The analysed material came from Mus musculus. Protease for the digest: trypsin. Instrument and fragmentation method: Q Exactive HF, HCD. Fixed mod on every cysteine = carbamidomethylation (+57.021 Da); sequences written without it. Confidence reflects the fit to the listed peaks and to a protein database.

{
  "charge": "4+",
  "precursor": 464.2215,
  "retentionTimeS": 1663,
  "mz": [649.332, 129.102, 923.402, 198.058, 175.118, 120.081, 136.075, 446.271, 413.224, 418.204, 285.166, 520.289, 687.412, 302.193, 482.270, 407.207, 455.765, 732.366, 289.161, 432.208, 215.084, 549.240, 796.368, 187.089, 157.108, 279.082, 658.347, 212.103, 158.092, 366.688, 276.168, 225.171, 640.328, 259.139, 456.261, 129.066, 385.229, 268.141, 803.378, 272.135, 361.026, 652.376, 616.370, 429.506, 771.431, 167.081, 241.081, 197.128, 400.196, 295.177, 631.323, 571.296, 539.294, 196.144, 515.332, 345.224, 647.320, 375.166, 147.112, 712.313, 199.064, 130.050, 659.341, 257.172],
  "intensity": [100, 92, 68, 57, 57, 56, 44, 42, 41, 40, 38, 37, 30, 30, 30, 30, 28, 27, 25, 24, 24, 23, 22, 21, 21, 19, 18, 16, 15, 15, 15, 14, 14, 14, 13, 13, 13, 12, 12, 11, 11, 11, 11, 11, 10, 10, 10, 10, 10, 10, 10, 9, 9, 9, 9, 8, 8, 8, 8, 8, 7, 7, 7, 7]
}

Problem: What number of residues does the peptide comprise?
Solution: Its length is 15 residues.

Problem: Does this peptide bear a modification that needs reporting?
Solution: No, nothing to report.

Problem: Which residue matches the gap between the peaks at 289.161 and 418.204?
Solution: With a residue mass of 129.043, glutamate (E) matches the gap of 129.043.

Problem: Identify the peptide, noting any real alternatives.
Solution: RQQEGGFKPNYMENR
ID confidence: 99%

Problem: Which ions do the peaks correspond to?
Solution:
175.118  y1
289.161  y2
418.204  y3
549.240  y4
712.313  y5
923.402  y7
400.196  y9^3
285.166  b2
413.224  b3
803.378  b7
157.108  y1-18
158.092  y1-17
272.135  y2-17
268.141  b2-17
257.172  a2
385.229  a3
375.166  int. PNY
120.081  imm. F
136.075  imm. Y
Another precursor seems to contribute: MM(+15.99)EIMTR/2 at m/z 464.21, with y2 276.168, b2 279.082, y3 407.207, y4 520.289, y5 649.332, y6 796.368